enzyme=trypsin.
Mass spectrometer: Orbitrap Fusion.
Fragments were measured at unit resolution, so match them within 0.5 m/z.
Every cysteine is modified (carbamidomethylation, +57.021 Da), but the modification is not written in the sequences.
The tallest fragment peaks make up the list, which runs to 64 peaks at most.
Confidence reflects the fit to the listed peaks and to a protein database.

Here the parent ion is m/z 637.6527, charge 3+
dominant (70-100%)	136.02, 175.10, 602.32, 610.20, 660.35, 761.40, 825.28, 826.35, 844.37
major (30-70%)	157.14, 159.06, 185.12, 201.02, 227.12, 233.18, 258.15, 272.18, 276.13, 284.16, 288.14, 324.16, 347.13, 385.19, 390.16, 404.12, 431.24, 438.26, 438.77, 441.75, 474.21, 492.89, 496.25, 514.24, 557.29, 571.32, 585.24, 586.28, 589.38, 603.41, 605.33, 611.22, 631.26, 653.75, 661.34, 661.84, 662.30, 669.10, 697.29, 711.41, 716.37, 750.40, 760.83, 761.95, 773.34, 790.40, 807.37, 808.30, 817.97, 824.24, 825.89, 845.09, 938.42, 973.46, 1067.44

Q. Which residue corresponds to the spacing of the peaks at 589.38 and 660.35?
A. The distance between the peaks is 70.97, which fits the residue mass of alanine (A), 71.04.

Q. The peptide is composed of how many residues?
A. It has 18 residues.

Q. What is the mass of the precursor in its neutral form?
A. 1909.936 Da = 3 × (m/z − 1.00728).

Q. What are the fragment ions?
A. {"y2": 276.13, "y5": 589.38, "y6": 660.35, "y7": 773.34, "y8": 844.37, "y9": 973.46, "b3": 324.16, "b5": 496.25, "b6": 610.20, "b8": 825.28, "b9": 938.42, "b10": 1067.44, "b13++": 662.30, "b6 isotope": 611.22}

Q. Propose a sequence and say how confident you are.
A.
1. HVSDGNTNLEAIAEAIEK, 99%